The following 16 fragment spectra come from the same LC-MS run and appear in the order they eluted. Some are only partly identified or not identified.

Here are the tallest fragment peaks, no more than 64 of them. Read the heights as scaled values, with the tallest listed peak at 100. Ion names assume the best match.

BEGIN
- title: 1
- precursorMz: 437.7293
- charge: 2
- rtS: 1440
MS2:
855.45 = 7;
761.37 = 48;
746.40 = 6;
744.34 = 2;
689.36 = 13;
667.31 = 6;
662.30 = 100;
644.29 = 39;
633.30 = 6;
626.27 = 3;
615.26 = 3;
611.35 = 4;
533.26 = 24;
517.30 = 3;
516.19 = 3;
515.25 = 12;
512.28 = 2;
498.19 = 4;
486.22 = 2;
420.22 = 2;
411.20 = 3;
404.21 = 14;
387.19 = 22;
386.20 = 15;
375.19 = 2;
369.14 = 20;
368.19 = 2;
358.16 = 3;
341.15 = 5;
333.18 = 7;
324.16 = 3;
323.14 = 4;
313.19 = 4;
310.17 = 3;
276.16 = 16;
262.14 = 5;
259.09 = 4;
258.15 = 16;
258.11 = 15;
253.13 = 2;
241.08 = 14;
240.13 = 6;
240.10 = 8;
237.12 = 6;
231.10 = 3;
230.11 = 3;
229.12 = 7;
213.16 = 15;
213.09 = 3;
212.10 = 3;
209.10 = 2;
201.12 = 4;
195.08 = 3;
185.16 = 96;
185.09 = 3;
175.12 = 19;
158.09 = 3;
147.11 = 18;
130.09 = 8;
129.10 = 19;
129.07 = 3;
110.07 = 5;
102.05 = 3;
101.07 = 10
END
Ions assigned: 147.11 -> y1 +K, 276.16 -> y2 +E, 404.21 -> y3 +Q, 533.26 -> y4 +E, 662.30 -> y5 +E, 761.37 -> y6 +V, 213.16 -> b2 +LV, 129.10 -> y1-H2O, 130.09 -> y1-NH3, 258.15 -> y2-H2O, 386.20 -> y3-H2O, 387.19 -> y3-NH3, 515.25 -> y4-H2O, 644.29 -> y5-H2O, 323.14 -> y5-NH3 2+, 744.34 -> y6-NH3, 185.16 -> a2, 201.12 -> internal-VE-CO, 229.12 -> internal-VE, 230.11 -> internal-EQ-CO, 231.10 -> internal-EE-CO, 240.10 -> internal-EQ-H2O, 241.08 -> internal-EE-H2O, 258.11 -> internal-EQ, 259.09 -> internal-EE, 358.16 -> internal-VEE, 486.22 -> internal-VEEQ, 516.19 -> internal-EEQE, 102.05 -> Imm-E
Peptide candidates:
1. LVEEQEK - 98%
Elemental formula: C37H63N9O15; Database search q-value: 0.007; Order not shown by the fragments: none

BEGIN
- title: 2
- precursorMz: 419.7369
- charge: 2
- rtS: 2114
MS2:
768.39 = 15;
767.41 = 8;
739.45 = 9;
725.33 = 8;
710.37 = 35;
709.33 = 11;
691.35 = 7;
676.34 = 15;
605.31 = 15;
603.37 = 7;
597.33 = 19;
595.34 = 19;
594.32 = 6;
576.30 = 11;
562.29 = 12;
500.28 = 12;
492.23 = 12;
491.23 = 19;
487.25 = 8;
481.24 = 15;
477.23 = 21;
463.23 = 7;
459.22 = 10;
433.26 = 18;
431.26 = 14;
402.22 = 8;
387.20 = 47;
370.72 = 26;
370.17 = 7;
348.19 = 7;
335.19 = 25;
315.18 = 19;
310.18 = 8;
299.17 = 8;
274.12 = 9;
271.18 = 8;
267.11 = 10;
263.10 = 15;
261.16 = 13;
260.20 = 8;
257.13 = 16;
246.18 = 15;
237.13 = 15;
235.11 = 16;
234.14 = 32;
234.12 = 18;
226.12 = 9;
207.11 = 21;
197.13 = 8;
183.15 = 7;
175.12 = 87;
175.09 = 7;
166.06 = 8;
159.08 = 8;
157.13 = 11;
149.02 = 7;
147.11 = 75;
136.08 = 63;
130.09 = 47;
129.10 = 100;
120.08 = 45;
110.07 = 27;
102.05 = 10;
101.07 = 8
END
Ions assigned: 147.11 -> y1 +K, 234.14 -> y2 +S, 335.19 -> y3 +T, 595.34 -> y5 +FL, 710.37 -> y6 +D, 129.10 -> y1-H2O, 130.09 -> y1-NH3, 226.12 -> b2-H2O, 487.25 -> b4-NH3, 120.08 -> Imm-F
Peptide candidates:
1. KDFLTSK - 85%
2. another sequence or form - 15%
Elemental formula: C38H63N9O12; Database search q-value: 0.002; Order not shown by the fragments: F3-L4

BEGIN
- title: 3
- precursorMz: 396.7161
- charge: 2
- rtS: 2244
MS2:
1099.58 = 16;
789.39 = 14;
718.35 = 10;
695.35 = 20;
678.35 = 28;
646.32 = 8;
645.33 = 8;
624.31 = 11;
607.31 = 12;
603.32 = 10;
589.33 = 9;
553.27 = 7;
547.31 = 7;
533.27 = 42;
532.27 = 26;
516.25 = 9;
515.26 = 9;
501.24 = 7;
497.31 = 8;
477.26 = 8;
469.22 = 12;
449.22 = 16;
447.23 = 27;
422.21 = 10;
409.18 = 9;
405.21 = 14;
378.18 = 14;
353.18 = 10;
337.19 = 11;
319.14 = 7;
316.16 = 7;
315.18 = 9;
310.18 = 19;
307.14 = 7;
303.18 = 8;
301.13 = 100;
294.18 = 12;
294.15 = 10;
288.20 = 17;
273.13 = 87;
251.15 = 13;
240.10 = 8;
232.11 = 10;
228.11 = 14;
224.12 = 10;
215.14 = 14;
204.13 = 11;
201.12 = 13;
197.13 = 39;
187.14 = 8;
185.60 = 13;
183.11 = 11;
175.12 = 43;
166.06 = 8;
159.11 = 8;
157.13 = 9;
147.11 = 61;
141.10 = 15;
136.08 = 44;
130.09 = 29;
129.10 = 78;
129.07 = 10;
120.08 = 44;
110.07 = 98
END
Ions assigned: none
Peptide candidates: no peptide assigned
A peptide near this m/z would explain some peaks: HYPADGVHYK (3+), giving 147.11 -> y1, 301.13 -> b2, 310.18 -> y2, 447.23 -> y3, 469.22 -> b4, 603.32 -> y5, 718.35 -> y6, 789.39 -> y7

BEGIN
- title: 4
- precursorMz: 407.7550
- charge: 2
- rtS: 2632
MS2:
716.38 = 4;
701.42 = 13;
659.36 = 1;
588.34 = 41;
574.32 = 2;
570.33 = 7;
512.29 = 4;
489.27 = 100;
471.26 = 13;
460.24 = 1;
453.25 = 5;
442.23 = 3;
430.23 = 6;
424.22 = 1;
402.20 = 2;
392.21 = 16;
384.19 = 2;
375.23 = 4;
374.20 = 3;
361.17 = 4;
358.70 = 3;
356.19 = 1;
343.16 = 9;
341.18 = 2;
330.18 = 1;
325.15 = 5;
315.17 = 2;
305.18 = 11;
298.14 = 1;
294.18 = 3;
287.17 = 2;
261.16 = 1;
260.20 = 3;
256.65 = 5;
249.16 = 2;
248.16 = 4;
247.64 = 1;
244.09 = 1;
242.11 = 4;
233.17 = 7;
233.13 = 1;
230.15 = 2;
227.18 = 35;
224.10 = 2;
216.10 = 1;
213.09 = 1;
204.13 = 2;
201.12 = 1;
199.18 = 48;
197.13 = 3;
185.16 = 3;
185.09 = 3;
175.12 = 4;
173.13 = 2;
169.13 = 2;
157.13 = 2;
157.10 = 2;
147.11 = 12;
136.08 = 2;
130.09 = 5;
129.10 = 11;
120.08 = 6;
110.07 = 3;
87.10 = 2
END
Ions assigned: 147.11 -> y1 +K, 248.16 -> y2 +T, 305.18 -> y3 +G, 392.21 -> y4 +S, 489.27 -> y5 +P, 588.34 -> y6 +V, 701.42 -> y7 +L, 227.18 -> b2 +IL, 129.10 -> y1-H2O, 130.09 -> y1-NH3, 230.15 -> y2-H2O, 287.17 -> y3-H2O, 374.20 -> y4-H2O, 471.26 -> y5-H2O, 570.33 -> y6-H2O, 199.18 -> a2, 157.10 -> internal-PS-CO, 169.13 -> internal-VP-CO, 185.09 -> internal-PS, 197.13 -> internal-VP, 224.10 -> internal-PSG-H2O, 242.11 -> internal-PSG, 341.18 -> internal-VPSG, 343.16 -> internal-PSGT
Peptide candidates:
1. ILVPSGTK - 99%
Elemental formula: C37H67N9O11; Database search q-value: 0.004; Order not shown by the fragments: none

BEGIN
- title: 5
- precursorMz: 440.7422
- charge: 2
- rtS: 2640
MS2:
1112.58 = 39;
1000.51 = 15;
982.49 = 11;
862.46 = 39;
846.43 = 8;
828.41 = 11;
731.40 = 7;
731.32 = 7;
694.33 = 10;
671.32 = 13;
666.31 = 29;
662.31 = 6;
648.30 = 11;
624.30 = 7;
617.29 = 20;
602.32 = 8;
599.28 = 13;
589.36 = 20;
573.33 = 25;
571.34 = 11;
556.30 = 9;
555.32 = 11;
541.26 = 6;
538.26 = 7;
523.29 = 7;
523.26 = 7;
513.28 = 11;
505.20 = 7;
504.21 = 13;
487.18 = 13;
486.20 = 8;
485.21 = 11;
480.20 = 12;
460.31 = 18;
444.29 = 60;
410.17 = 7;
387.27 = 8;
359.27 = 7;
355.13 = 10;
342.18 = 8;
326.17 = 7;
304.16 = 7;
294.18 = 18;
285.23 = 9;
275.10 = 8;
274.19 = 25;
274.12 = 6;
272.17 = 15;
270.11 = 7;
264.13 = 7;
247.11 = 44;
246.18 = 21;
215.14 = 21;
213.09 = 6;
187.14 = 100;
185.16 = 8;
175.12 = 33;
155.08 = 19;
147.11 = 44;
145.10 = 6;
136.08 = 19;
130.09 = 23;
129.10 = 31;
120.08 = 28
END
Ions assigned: 147.11 -> y1 +K, 246.18 -> y2 +V, 359.27 -> y3 +L, 460.31 -> y4 +T, 589.36 -> y5 +E, 129.10 -> y1-H2O, 130.09 -> y1-NH3, 571.34 -> y5-H2O, 274.12 -> b2-H2O, 275.10 -> b2-NH3, 504.21 -> b4-H2O, 617.29 -> b5-H2O, 264.13 -> a2, 136.08 -> Imm-Y
Peptide candidates:
1. QYETLVK - 95%
Elemental formula: C40H65N9O13; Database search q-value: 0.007; Order not shown by the fragments: Q1-Y2

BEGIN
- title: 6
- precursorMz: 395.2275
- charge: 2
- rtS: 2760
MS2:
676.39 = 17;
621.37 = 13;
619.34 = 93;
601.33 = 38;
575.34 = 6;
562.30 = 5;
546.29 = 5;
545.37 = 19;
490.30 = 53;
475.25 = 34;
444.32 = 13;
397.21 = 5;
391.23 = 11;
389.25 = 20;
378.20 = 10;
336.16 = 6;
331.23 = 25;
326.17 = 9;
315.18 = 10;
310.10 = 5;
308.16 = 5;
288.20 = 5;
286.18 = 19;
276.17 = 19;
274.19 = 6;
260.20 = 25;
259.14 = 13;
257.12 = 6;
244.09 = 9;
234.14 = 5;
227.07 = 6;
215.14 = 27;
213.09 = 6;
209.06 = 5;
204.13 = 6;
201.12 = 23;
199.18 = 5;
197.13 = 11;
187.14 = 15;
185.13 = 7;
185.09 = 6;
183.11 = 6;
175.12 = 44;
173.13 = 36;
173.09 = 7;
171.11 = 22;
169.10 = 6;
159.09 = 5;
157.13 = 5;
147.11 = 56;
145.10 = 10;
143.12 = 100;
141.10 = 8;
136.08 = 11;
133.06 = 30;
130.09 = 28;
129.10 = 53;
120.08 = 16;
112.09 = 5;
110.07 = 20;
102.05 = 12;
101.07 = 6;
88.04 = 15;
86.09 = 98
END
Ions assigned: 175.12 -> y1 +R, 276.17 -> y2 +T, 389.25 -> y3 +L, 490.30 -> y4 +T, 619.34 -> y5 +E, 171.11 -> b2 +GL, 259.14 -> y2-NH3, 601.33 -> y5-H2O, 143.12 -> a2, 187.14 -> internal-TL-CO, 197.13 -> internal-TL-H2O, 215.14 -> internal-TL, 102.05 -> Imm-E, 112.09 -> Imm-R-NH3
Peptide candidates:
1. GLETLTR - 90%
Elemental formula: C33H60N10O12; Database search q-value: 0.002; Order not shown by the fragments: G1-L2

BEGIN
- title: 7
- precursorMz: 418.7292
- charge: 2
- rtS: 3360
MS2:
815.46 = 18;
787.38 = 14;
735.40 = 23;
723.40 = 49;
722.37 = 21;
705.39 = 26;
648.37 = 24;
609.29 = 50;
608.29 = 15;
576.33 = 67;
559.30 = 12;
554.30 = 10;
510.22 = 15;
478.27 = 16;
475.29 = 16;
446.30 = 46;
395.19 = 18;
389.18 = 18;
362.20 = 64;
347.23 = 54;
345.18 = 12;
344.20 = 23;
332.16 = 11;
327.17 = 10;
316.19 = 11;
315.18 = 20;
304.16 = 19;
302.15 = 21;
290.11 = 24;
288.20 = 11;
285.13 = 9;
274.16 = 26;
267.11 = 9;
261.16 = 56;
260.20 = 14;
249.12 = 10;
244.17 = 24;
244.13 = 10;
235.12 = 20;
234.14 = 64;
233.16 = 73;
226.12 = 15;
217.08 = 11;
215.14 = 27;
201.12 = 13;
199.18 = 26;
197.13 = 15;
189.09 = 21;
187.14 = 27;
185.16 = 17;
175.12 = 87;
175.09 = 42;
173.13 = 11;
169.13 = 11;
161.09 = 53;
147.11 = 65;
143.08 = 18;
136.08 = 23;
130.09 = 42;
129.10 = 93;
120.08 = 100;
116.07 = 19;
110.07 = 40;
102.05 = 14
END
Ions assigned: 147.11 -> y1 +K, 234.14 -> y2 +S, 347.23 -> y3 +L, 576.33 -> y5 +QT, 723.40 -> y6 +F, 362.20 -> y6 2+, 389.18 -> b3 +[Acetyl]-AFQ, 129.10 -> y1-H2O, 130.09 -> y1-NH3, 559.30 -> y5-NH3, 705.39 -> y6-H2O, 120.08 -> Imm-F
Peptide candidates:
1. [Acetyl]-AFQTLSK - 85%
2. YPTQLSK - 10%
Elemental formula: C38H61N9O12; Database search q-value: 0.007; Order not shown by the fragments: none

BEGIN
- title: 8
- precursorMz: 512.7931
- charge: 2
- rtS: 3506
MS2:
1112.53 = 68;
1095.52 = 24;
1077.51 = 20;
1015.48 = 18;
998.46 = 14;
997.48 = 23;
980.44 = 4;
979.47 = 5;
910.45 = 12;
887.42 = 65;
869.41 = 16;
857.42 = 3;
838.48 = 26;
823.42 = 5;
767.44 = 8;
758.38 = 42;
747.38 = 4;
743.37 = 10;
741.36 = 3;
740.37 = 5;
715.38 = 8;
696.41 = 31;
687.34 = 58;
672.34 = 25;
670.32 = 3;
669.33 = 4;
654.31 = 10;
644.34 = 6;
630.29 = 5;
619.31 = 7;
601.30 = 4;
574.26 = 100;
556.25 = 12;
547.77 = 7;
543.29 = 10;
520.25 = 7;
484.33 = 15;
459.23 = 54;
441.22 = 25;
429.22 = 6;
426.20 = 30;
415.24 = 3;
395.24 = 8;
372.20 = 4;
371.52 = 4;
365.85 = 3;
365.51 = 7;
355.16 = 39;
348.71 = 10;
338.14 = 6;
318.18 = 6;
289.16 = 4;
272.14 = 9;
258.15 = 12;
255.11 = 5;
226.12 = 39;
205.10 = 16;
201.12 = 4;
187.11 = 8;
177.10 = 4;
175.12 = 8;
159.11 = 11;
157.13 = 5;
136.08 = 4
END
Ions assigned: 226.12 -> b2-NH3
Peptide candidates:
1. KNVNEVPPK - 40%
2. another sequence or form - 60%

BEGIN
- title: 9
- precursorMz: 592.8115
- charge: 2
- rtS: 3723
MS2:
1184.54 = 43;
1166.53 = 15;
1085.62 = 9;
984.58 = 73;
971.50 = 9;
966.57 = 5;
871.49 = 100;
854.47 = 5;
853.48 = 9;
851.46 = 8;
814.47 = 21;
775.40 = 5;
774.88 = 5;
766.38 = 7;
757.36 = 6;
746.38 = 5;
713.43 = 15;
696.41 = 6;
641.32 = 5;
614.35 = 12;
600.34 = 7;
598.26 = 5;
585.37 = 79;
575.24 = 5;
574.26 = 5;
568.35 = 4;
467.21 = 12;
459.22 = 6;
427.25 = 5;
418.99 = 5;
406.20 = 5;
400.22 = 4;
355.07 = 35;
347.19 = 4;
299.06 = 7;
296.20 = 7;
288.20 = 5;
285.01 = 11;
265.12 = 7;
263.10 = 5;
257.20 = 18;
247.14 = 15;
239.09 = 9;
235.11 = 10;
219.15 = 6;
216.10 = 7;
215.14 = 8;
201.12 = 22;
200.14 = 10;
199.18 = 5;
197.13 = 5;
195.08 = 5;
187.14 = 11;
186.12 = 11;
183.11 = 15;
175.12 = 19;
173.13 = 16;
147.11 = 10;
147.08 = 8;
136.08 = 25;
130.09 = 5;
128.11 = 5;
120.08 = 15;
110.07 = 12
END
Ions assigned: none
Peptide candidates: unassigned

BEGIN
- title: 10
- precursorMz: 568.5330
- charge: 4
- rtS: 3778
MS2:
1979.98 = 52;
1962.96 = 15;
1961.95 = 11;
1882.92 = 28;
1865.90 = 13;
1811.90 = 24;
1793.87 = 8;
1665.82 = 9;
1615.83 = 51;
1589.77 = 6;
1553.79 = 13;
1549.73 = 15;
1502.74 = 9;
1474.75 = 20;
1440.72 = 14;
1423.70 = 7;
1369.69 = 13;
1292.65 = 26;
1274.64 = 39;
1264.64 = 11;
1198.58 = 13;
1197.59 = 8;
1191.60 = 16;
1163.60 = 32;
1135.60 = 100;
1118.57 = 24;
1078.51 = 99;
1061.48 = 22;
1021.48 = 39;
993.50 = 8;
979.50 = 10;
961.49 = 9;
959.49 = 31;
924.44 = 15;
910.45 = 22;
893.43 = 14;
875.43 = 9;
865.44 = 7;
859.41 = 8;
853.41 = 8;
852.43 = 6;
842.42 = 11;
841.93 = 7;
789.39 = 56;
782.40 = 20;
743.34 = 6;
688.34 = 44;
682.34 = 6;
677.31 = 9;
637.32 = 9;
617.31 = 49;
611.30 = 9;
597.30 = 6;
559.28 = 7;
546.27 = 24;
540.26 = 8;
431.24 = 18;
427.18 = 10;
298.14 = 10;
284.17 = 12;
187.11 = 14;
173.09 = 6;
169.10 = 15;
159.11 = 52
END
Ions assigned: none
Peptide candidates: not identified

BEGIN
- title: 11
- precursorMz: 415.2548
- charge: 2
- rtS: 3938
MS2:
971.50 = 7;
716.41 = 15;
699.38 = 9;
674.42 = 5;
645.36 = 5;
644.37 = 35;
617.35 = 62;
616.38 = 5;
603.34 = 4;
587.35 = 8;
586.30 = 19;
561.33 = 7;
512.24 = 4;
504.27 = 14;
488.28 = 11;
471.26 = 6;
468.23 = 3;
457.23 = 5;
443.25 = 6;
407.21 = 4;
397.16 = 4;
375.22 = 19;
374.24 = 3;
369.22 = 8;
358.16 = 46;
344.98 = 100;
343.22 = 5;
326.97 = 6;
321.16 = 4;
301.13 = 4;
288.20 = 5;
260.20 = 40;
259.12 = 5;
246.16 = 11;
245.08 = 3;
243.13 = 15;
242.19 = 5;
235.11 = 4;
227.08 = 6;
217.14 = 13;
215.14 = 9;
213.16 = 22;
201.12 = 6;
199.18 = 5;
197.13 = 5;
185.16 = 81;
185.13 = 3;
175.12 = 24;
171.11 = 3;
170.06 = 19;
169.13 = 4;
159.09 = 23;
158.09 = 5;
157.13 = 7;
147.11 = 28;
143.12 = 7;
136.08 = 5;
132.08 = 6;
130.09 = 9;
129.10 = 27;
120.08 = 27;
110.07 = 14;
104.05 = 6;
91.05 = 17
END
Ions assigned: 147.11 -> y1 +K, 260.20 -> y2 +L, 375.22 -> y3 +D, 504.27 -> y4 +E, 617.35 -> y5 +L, 716.41 -> y6 +V, 213.16 -> b2 +LV, 129.10 -> y1-H2O, 130.09 -> y1-NH3, 242.19 -> y2-H2O, 185.16 -> a2, 358.16 -> internal-LED, 457.23 -> internal-VLED
Peptide candidates:
1. LVLEDLK - 50%
2. IVLEDLK - 50%

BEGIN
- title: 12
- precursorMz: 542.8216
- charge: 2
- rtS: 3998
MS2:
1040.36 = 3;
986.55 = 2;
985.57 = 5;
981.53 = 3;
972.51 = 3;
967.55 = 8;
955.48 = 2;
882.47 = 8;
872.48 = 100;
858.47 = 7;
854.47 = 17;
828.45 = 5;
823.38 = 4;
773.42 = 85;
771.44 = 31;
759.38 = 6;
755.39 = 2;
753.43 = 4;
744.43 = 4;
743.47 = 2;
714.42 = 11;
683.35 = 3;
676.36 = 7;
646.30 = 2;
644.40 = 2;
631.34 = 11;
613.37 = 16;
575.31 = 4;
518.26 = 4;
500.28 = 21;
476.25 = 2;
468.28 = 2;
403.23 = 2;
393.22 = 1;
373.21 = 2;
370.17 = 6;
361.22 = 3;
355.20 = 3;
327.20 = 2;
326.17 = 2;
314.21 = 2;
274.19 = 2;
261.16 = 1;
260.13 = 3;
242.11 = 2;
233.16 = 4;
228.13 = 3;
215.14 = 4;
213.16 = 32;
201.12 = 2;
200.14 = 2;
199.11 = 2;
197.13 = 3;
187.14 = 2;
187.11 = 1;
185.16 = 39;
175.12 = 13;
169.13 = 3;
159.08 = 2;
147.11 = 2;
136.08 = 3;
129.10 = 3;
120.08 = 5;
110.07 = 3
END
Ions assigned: 175.12 -> y1 +R, 274.19 -> y2 +V, 361.22 -> y3 +S, 476.25 -> y4 +D, 575.31 -> y5 +V, 676.36 -> y6 +T, 773.42 -> y7 +P, 872.48 -> y8 +V, 213.16 -> b2 +IV, 854.47 -> y8-H2O, 185.16 -> a2, 169.13 -> internal-VP-CO, 187.11 -> internal-SV, 197.13 -> internal-VP, 199.11 -> internal-PT, 201.12 -> internal-TV
Peptide candidates:
1. IVVPTVDSVR - 99%
Elemental formula: C48H85N13O15; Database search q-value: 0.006; Order not shown by the fragments: I1-V2
Looks chimeric with: VLTGTILPDR (2+), giving 314.21 -> b3, 500.28 -> y4, 613.37 -> y5, 714.42 -> y6, 771.44 -> y7, 985.57 -> y9

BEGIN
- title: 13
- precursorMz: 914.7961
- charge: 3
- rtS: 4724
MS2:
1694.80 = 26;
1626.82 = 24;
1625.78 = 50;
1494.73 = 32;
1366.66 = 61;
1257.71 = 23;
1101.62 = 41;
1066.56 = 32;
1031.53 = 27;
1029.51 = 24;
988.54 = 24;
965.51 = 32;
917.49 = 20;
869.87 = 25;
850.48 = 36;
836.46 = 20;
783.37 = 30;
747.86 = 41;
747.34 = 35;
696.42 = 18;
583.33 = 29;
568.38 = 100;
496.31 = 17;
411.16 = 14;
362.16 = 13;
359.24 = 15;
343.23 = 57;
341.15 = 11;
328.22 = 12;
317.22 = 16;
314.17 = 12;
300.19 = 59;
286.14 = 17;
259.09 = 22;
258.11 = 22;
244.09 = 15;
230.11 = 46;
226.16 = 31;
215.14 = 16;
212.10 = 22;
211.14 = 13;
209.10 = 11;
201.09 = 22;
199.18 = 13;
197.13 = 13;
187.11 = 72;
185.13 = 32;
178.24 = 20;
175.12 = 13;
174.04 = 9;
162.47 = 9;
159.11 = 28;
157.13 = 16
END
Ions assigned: 175.12 -> y1 +R, 359.24 -> y3 +LA, 583.33 -> y5 +SH, 696.42 -> y6 +L, 1029.51 -> y9 +DAM[Oxidation], 187.11 -> b2 +SV, 300.19 -> b3 +L, 965.51 -> y9-CH4SO, 1066.56 -> y10-CH4SO, 1366.66 -> y14-CH4SO, 1494.73 -> y16-CH4SO, 1694.80 -> y18-CH4SO, 496.31 -> b5-H2O, 159.11 -> a2
Peptide candidates:
1. SVLLTQTQIAEGAGGGETDAM[Oxidation]LSHLAR - 90%
Elemental formula: C114H192N34O42S; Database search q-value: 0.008; Order not shown by the fragments: S1-V2, L4-T18, D19-M21, S23-H24, L25-A26

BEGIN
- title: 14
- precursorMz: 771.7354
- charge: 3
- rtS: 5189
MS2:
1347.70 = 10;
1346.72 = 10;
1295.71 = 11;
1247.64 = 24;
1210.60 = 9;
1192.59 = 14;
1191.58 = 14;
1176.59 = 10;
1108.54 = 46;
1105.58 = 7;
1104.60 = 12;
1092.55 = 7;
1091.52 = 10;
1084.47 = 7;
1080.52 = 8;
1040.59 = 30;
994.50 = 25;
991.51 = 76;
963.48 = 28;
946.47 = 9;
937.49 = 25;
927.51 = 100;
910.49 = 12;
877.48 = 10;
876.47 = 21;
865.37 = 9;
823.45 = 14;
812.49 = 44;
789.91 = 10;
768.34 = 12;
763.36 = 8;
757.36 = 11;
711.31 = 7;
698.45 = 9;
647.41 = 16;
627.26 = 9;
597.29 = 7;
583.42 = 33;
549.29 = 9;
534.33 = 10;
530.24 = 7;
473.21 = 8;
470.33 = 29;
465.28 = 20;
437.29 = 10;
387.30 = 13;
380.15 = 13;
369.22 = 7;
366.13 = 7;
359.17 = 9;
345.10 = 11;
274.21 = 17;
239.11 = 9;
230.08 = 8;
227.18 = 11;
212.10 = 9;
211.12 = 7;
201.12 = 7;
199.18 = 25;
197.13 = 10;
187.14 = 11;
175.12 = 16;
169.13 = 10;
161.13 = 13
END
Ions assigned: none
Peptide candidates: unknown

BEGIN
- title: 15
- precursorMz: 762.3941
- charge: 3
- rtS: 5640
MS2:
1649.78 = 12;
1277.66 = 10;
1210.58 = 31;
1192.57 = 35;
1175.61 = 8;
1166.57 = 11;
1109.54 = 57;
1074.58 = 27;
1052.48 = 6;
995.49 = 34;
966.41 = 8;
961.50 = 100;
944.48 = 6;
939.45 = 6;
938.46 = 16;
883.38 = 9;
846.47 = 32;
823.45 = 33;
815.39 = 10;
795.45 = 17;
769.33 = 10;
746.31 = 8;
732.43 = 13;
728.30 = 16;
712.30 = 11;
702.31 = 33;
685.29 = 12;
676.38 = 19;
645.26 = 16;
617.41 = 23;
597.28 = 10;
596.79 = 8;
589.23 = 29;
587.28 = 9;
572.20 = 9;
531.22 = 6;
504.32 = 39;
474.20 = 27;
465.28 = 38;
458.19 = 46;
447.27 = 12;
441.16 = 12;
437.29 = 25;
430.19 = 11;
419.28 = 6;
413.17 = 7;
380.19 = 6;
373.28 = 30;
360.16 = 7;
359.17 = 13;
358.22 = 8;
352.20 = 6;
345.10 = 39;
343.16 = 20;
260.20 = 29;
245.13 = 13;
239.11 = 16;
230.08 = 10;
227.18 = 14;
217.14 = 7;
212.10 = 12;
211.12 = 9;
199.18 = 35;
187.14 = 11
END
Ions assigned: none
Peptide candidates: no peptide assigned

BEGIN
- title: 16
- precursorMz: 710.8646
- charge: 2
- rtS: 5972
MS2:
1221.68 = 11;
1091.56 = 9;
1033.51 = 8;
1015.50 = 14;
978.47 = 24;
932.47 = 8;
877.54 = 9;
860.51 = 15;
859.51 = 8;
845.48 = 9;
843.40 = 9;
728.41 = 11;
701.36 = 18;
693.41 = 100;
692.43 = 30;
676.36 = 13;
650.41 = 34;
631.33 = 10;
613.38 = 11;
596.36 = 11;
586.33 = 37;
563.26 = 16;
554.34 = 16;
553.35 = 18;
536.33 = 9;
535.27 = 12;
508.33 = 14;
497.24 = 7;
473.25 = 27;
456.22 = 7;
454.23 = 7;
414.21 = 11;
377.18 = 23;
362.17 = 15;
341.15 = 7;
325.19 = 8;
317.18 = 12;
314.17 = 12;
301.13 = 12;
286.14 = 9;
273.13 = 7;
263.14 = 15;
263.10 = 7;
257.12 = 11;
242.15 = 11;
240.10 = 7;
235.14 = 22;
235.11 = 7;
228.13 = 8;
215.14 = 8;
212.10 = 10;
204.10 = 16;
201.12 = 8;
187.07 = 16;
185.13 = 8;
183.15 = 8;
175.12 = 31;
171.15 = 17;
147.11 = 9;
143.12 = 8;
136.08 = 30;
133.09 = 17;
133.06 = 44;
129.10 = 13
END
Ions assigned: none
Peptide candidates: no peptide assigned

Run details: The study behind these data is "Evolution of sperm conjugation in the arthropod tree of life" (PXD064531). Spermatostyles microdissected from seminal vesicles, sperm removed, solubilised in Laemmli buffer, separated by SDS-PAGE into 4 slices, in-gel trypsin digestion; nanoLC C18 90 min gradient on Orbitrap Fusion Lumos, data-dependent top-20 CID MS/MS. Sample conditions: organism: Cuerna striata; material: spermatostyles (pooled from several males); extract: SDS-PAGE gel slice, in-gel tryptic digest; fraction: gel slice 2. Proteins were cut into peptides with trypsin. Acquired on Orbitrap Fusion Lumos.